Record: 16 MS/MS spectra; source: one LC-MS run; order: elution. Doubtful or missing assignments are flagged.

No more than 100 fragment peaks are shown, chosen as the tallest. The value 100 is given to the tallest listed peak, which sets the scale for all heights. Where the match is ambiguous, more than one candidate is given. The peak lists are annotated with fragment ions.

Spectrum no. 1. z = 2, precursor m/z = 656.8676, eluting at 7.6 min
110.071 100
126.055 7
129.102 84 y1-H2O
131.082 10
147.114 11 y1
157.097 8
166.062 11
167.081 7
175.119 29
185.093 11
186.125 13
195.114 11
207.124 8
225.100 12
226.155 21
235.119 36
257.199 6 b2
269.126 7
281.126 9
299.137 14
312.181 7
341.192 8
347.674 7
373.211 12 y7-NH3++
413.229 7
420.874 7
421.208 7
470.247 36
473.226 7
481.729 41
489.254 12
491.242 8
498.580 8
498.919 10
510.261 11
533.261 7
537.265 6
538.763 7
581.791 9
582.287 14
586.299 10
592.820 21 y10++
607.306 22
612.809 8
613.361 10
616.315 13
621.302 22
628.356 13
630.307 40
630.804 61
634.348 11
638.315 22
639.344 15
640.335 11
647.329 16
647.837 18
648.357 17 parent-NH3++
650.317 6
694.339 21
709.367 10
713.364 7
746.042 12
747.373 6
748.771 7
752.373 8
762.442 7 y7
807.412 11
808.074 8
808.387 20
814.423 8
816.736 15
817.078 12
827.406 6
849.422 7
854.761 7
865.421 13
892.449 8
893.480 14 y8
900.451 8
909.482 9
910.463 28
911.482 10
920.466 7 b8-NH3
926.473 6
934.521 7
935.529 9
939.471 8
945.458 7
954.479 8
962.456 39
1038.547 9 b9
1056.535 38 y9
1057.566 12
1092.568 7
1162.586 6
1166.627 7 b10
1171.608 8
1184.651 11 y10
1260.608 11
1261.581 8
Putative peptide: KKYMGSELTKK
Posterior probability: 0.90
PTMs: none
Calculated monoisotopic mass: 1311.7221 Da
Species: Akkermansia muciniphila

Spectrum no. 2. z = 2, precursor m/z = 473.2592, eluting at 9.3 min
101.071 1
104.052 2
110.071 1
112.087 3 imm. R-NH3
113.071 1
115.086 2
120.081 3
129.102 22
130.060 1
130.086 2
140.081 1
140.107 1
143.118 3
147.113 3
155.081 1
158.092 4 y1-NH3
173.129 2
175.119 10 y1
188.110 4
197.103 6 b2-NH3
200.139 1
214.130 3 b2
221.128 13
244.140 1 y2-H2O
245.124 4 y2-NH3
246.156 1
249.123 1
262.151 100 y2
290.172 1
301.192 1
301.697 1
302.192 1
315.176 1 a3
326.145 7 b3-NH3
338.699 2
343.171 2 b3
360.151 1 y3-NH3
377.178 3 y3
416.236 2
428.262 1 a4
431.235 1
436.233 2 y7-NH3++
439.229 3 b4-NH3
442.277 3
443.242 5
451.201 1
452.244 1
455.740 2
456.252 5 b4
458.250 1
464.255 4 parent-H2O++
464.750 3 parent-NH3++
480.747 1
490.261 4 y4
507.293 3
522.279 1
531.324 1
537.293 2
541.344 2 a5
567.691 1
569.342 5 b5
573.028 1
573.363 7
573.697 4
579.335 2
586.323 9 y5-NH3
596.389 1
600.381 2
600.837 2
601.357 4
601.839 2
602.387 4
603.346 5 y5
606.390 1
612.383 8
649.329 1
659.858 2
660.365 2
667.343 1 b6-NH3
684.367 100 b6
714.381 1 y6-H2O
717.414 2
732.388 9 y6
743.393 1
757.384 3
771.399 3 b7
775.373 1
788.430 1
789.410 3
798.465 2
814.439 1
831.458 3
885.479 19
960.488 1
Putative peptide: GREIIDSR
Posterior probability: 0.75
Alternative assignments: GREILDSR, probability 0.20
Likely interfering peptide: TFSAKPQEVERK [z=3] - 147.113 is y1, 249.123 is b2, 531.324 is y4, 660.365 is y5, 788.430 is y6, 885.479 is y7

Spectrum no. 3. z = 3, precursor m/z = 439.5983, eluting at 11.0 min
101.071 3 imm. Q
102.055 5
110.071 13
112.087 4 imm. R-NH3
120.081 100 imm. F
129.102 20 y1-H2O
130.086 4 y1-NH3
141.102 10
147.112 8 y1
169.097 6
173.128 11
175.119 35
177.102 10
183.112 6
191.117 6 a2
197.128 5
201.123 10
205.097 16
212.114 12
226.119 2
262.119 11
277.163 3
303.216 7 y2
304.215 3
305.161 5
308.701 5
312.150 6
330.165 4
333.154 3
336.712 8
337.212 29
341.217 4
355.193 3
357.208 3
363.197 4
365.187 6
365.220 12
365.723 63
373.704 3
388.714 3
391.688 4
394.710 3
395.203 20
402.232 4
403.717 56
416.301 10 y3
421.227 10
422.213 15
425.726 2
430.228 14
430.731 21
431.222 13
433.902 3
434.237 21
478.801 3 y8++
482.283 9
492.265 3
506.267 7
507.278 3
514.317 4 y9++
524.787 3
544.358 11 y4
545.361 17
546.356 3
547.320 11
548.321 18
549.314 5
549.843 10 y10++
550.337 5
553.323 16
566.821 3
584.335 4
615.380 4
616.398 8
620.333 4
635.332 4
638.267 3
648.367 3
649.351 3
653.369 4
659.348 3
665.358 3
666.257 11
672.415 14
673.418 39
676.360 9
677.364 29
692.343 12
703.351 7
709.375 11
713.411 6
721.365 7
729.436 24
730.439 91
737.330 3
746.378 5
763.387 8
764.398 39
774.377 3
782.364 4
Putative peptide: AFAAAKVNQIRK
Posterior probability: 0.90
PTMs: none
Calculated monoisotopic mass: 1315.7725 Da
Species: Akkermansia muciniphila

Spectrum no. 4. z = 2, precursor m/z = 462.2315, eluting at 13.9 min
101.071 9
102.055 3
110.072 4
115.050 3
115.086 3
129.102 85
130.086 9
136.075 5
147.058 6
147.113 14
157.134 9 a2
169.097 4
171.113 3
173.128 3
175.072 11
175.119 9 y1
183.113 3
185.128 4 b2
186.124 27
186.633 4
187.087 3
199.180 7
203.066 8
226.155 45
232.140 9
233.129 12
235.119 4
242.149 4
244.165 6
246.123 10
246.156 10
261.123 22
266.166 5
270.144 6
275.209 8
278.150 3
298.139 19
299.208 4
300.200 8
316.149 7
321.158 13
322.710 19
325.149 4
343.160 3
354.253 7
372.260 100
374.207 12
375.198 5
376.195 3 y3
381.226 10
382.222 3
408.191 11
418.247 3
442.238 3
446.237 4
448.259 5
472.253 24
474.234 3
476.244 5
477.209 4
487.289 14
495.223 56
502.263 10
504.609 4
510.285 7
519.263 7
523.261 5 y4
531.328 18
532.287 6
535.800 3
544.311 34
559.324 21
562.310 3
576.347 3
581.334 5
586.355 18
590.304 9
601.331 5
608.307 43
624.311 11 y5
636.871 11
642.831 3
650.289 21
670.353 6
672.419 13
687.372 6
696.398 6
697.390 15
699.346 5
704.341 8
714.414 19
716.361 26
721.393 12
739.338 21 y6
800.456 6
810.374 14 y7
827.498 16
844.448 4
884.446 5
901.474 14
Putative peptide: LADTFNSR
Posterior probability: 0.90
PTMs: none
Calculated monoisotopic mass: 922.4508 Da
Species: Akkermansia muciniphila
Likely interfering peptide: IGKPYIQVDPKK [z=3] - 147.113 is y1, 171.113 is b2, 275.209 is y2, 299.208 is b3, 372.260 is y3, 487.289 is y4, 559.324 is b5, 586.355 is y5, 714.414 is y6, 827.498 is y7

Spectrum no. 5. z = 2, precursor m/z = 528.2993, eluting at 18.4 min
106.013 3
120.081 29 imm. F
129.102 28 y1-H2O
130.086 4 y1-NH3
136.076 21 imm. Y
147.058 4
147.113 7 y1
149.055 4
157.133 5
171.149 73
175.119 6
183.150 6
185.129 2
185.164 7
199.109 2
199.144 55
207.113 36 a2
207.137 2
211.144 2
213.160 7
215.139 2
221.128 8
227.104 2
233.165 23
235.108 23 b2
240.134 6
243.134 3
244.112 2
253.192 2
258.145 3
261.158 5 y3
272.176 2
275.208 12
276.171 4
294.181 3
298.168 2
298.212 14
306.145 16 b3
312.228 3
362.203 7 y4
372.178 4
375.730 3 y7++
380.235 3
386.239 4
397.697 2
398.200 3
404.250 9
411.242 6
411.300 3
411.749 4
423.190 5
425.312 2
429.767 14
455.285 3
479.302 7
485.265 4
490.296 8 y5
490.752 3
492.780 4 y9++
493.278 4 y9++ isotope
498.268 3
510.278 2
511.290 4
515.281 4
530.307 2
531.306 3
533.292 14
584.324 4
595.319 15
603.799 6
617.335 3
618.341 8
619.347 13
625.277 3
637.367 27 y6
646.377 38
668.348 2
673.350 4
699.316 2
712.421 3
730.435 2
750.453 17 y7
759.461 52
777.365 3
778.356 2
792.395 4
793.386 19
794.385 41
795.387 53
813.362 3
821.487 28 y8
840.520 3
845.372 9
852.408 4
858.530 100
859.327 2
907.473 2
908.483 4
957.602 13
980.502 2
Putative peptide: AYAIFKTGGK
Posterior probability: 0.99
PTMs: none
Calculated monoisotopic mass: 1054.5811 Da
Species: Akkermansia muciniphila
Likely interfering peptide: VVVLLEEKK [z=2] - 199.144 is b2, 275.208 is y2, 298.212 is b3, 404.250 is y3, 411.300 is b4, 533.292 is y4, 646.377 is y5, 759.461 is y6, 858.530 is y7, 957.602 is y8

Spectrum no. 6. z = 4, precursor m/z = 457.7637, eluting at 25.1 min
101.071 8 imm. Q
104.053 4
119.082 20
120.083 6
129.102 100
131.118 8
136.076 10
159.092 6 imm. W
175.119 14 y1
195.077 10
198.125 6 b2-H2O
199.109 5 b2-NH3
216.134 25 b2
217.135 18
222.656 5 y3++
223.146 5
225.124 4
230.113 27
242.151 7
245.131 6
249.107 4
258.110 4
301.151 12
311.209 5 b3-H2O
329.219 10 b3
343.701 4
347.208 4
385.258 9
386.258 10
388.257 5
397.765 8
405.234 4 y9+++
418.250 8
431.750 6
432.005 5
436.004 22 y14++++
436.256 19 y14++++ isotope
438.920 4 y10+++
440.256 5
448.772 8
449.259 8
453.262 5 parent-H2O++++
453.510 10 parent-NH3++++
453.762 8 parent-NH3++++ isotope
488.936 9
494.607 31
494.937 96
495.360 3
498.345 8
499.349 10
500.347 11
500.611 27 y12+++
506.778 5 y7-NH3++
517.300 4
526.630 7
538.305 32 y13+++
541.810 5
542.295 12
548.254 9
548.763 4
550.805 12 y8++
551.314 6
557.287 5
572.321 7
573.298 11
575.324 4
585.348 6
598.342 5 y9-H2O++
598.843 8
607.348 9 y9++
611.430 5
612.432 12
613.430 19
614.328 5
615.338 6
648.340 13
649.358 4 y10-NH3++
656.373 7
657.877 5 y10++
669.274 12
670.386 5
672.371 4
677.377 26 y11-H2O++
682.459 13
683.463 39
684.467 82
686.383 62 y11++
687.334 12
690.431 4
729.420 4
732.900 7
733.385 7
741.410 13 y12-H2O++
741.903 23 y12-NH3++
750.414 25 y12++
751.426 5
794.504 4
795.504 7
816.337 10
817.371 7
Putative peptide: SKIQGTLAQWRDRLR
Posterior probability: 0.99
PTMs: none
Calculated monoisotopic mass: 1827.0227 Da
Species: Akkermansia muciniphila

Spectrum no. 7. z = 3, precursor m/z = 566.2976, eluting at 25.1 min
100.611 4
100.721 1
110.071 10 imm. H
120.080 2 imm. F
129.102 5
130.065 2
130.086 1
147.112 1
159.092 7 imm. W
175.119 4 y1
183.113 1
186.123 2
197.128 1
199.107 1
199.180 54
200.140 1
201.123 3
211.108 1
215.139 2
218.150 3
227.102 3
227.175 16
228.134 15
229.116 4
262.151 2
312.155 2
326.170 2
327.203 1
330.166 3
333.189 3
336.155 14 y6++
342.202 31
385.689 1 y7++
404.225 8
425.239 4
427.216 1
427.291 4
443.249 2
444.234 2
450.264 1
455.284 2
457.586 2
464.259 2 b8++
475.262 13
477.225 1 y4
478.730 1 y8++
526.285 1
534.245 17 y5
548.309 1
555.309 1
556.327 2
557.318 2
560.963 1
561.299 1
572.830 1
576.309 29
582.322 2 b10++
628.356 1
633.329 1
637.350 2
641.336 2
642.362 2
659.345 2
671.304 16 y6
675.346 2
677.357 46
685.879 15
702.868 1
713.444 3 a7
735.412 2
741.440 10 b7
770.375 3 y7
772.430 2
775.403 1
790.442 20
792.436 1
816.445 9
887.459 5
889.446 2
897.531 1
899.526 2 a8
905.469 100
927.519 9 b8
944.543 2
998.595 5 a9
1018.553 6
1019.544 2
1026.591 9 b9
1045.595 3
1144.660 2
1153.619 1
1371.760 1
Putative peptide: FGLRPAVWVHGQACR
Posterior probability: 0.90
PTMs: none
Calculated monoisotopic mass: 1695.8780 Da
Species: Akkermansia muciniphila
Likely interfering peptide: INVPEVTKPLSVSDAK [z=3] - 147.112 is y1, 218.150 is y2, 228.134 is b2, 327.203 is b3, 816.445 is y8, 944.543 is y9, 1045.595 is y10, 1144.660 is y11

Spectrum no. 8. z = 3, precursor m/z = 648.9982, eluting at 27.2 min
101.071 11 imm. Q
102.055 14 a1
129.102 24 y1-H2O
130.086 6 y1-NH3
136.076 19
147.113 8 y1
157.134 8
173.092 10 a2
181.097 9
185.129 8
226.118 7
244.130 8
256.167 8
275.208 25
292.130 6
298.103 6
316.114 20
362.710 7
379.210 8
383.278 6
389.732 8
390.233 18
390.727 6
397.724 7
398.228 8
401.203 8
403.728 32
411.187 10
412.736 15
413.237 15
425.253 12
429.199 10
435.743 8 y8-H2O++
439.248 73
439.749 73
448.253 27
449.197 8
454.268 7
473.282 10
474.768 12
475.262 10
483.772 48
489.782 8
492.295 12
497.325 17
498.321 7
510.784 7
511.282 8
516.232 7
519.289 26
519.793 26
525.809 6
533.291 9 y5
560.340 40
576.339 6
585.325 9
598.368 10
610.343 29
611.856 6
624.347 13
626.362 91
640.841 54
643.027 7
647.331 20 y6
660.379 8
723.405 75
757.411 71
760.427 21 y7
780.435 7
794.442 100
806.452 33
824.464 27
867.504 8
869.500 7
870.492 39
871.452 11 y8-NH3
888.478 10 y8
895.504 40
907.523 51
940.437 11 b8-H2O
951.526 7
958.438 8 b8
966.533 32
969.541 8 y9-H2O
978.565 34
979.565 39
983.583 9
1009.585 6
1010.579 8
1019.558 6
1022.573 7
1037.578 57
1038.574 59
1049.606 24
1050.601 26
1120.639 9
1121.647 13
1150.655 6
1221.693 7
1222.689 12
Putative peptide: EAELKEEEVQLNADLSK
Posterior probability: 0.90
PTMs: none
Calculated monoisotopic mass: 1943.9688 Da
Species: Akkermansia muciniphila
Likely interfering peptide: EGELIFHNLAR [z=2] - 316.114 is b3, 429.199 is b4, 473.282 is y4, 610.343 is y5, 757.411 is y6, 870.492 is y7, 983.583 is y8

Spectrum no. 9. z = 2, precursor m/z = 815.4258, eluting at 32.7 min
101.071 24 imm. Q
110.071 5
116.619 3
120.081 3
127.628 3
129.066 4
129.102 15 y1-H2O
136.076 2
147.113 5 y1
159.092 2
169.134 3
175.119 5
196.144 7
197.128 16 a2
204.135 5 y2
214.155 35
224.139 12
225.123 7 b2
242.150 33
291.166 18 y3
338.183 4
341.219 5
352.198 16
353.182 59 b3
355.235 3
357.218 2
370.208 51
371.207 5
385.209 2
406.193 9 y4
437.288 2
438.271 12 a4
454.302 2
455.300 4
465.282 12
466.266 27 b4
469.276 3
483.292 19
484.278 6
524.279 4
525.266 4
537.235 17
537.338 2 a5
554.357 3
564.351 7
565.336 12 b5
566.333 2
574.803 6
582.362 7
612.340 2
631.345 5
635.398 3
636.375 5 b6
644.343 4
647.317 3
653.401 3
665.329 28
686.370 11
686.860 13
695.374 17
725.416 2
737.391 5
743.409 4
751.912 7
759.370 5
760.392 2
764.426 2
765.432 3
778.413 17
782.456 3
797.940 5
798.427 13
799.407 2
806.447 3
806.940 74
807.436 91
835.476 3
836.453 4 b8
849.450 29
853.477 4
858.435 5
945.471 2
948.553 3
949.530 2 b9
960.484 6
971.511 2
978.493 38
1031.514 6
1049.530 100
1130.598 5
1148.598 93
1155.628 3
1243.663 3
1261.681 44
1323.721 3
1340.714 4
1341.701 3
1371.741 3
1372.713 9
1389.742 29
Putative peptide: (-17.03)-QLQIVAEAIKM(+15.99)DSGK
Posterior probability: 0.90
PTMs: cyclisation to pyroglutamate on the N-terminus and oxidation on M11
Calculated monoisotopic mass: 1628.8444 Da
Species: Akkermansia muciniphila

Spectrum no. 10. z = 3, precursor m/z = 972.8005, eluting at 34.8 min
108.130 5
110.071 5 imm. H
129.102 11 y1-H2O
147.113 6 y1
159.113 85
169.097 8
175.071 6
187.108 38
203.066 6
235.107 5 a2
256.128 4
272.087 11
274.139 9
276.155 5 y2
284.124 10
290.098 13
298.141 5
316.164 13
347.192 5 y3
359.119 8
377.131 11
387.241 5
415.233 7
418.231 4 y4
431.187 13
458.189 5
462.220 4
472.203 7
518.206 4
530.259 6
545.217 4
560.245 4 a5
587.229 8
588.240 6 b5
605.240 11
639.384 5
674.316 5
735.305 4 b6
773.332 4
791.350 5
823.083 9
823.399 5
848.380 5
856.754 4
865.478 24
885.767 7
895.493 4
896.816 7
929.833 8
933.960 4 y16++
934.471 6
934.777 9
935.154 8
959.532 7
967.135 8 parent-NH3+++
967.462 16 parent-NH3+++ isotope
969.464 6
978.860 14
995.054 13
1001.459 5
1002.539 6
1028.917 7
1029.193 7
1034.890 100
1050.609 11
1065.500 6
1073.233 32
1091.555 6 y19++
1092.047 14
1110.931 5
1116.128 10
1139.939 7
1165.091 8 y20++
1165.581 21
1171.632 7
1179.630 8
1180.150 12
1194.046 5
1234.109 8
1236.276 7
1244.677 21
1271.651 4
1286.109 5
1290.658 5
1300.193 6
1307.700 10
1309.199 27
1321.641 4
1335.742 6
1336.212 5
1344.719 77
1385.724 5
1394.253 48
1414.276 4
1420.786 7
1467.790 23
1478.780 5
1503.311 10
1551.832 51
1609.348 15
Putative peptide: DFSTHFSLDNMRKDSIYAQELAAEK
Posterior probability: 0.90
PTMs: none
Calculated monoisotopic mass: 2915.3760 Da
Species: Akkermansia muciniphila

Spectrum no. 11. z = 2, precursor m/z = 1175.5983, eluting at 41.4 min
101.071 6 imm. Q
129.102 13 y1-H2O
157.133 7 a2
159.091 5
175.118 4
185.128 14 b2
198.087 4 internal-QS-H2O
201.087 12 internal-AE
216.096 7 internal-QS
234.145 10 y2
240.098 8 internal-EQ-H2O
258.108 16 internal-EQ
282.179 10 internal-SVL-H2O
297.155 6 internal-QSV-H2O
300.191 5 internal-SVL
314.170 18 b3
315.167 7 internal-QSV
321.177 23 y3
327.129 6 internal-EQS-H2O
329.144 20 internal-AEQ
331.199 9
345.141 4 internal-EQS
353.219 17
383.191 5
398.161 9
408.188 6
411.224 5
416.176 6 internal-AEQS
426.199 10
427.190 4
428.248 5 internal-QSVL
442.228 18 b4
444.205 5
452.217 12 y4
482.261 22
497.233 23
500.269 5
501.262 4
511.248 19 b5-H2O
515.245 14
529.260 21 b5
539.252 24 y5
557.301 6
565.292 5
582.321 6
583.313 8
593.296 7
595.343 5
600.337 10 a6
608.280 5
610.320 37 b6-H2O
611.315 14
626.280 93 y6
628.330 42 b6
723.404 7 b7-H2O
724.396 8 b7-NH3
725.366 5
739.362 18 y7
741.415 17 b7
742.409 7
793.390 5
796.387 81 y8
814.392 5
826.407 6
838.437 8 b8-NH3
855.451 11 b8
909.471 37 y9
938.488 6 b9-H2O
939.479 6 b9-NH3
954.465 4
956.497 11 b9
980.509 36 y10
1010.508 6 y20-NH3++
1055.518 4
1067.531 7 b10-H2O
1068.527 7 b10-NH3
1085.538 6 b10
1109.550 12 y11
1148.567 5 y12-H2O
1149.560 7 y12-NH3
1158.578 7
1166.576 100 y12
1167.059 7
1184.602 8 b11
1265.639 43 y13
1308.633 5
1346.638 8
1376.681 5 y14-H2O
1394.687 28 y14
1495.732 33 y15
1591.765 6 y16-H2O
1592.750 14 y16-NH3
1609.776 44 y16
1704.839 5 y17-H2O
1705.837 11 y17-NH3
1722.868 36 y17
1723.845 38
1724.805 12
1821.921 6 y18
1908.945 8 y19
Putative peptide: IAEQSVLNTEVGEALGISSMSSK
Posterior probability: 0.99
PTMs: none
Calculated monoisotopic mass: 2349.1734 Da
Species: Akkermansia muciniphila

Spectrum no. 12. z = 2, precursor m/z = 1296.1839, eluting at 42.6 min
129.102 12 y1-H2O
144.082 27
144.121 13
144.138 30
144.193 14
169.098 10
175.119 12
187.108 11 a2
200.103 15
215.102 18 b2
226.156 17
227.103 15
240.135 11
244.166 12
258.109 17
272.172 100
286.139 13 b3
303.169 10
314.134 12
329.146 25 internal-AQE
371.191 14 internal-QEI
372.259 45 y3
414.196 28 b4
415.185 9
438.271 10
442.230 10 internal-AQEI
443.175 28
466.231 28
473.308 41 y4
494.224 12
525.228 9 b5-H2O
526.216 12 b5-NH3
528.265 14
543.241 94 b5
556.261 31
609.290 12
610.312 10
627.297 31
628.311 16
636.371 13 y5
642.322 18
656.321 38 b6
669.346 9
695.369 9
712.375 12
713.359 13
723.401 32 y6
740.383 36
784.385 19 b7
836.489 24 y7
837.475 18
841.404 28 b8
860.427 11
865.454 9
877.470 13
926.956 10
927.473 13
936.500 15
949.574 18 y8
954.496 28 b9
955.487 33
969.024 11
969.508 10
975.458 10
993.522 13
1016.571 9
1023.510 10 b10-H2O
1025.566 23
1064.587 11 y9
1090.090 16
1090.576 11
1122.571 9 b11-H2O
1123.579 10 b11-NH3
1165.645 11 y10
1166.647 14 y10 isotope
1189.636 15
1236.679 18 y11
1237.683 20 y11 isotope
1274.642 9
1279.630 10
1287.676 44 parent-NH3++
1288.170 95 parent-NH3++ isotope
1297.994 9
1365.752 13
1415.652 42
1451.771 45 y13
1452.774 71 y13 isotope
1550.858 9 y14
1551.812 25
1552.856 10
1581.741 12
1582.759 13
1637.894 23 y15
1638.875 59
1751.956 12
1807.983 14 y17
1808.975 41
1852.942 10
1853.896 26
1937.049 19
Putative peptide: DVAQEIQGLSVSQATDILSYTPKK
Posterior probability: 0.99
PTMs: none
Calculated monoisotopic mass: 2590.3490 Da
Species: Akkermansia muciniphila
Likely interfering peptide: ALPESELPVLQPDLDDFAPTGDPR [z=2] - 175.119 is y1, 272.172 is y2, 627.297 is b6, 642.322 is y6, 713.359 is y7, 740.383 is b7, 860.427 is y8, 936.500 is b9, 975.458 is y9

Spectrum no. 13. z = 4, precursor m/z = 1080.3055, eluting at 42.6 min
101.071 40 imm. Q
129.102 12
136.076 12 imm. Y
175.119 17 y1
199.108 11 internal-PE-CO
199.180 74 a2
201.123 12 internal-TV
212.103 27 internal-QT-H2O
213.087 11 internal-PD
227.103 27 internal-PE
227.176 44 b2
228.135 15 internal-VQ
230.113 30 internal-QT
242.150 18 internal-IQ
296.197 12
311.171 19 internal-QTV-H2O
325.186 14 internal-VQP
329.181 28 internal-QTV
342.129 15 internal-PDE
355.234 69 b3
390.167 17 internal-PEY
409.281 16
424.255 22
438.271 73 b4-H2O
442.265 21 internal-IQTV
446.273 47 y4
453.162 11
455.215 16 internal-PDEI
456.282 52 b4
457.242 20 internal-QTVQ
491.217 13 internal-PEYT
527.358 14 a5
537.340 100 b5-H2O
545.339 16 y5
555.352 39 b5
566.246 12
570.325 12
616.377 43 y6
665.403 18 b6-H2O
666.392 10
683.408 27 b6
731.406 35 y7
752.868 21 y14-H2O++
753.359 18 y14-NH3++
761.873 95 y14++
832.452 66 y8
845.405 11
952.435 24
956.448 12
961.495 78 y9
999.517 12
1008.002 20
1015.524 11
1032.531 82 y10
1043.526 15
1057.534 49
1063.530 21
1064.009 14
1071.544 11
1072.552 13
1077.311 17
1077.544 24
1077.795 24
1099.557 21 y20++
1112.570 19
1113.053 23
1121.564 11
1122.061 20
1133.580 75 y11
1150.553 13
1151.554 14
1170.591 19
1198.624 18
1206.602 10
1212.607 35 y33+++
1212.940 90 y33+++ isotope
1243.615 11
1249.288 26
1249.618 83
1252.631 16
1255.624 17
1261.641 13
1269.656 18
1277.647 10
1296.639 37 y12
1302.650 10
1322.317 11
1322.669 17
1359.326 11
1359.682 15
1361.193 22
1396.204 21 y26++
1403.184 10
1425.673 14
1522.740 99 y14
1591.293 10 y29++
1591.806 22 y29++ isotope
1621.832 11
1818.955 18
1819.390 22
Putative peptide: IIQTVQPDEIYNLAAQSHVKVSFDVPEYTAETDAVGTLR
Posterior probability: 0.99
PTMs: none
Calculated monoisotopic mass: 4317.1805 Da
Species: Akkermansia muciniphila

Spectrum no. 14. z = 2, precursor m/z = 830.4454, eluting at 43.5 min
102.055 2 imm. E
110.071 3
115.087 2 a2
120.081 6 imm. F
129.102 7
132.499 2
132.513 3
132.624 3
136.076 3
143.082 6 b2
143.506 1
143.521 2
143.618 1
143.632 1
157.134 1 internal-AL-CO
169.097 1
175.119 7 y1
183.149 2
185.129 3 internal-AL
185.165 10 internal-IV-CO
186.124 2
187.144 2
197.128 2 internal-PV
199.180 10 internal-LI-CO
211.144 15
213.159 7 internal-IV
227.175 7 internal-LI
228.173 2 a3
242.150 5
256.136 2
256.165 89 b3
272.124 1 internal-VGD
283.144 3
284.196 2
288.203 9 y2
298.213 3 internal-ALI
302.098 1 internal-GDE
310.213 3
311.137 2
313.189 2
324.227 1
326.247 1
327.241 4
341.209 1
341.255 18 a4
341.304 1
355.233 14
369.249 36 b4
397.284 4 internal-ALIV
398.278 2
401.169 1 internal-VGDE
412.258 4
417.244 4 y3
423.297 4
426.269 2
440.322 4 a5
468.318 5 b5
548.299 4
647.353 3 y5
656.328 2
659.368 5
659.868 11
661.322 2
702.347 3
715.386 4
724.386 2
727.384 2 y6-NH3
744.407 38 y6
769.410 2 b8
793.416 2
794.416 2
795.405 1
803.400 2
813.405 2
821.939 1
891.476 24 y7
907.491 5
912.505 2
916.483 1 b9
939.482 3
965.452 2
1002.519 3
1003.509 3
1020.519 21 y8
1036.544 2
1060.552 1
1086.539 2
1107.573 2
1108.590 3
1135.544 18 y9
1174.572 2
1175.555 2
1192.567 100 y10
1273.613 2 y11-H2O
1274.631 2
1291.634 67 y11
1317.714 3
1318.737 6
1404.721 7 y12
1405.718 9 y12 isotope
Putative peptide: AALIVGDEFPVMELR
Posterior probability: 0.99
PTMs: none
Calculated monoisotopic mass: 1658.8702 Da
Species: Akkermansia muciniphila

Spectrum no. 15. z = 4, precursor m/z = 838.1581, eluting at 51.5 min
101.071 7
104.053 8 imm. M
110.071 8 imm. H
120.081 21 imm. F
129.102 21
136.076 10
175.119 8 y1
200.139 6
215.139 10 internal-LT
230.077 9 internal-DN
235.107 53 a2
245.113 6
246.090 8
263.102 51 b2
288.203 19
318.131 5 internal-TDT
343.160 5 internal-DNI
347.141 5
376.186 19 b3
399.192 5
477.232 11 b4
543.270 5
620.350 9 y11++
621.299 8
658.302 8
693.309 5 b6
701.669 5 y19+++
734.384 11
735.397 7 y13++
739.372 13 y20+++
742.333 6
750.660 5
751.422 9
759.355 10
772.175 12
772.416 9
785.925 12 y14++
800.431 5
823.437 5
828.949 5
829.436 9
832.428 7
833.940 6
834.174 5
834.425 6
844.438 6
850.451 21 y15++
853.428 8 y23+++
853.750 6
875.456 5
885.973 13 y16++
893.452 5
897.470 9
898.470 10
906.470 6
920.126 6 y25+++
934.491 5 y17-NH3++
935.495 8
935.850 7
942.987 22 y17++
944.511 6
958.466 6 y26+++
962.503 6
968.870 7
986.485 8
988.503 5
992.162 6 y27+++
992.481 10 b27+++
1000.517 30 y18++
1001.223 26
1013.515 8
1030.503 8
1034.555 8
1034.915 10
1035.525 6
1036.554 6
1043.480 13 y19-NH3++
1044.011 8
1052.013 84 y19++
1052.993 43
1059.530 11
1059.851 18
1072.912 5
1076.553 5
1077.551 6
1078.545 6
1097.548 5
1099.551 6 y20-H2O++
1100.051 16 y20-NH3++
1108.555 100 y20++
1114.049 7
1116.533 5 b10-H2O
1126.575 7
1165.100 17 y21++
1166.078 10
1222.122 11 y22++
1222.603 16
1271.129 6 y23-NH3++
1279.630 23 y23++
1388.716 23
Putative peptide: DFLTDTVDNIICDNAETTEHMRAIAGKISR
Posterior probability: 0.99
PTMs: none
Calculated monoisotopic mass: 3348.6078 Da
Species: Akkermansia muciniphila

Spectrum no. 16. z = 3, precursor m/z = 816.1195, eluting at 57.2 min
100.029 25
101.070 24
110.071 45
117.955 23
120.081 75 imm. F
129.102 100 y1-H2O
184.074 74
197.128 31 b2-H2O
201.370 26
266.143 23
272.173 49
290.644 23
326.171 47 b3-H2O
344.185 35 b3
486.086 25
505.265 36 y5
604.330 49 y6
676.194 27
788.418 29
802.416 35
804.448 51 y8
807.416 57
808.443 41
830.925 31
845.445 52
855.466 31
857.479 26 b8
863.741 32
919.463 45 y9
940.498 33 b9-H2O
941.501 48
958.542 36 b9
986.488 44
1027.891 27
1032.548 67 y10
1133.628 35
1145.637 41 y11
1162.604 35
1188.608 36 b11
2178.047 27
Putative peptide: ITEIPFGVTTEILIDSIVSAAEK
Posterior probability: 0.45
Alternative assignments: ITEIPFGVTTELLIDSIVSAAEK, probability 0.45

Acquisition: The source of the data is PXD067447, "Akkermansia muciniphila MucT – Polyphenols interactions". The biological material was derived from Akkermansia muciniphila ATCC BAA-835. Sample details: strain: MucT (ATCC BAA-835); material: cells; medium: basal medium; treatment: vehicle control; time: 12 h. For digestion, trypsin was used. MS instrument: Orbitrap Exploris 480 | fragmentation: HCD.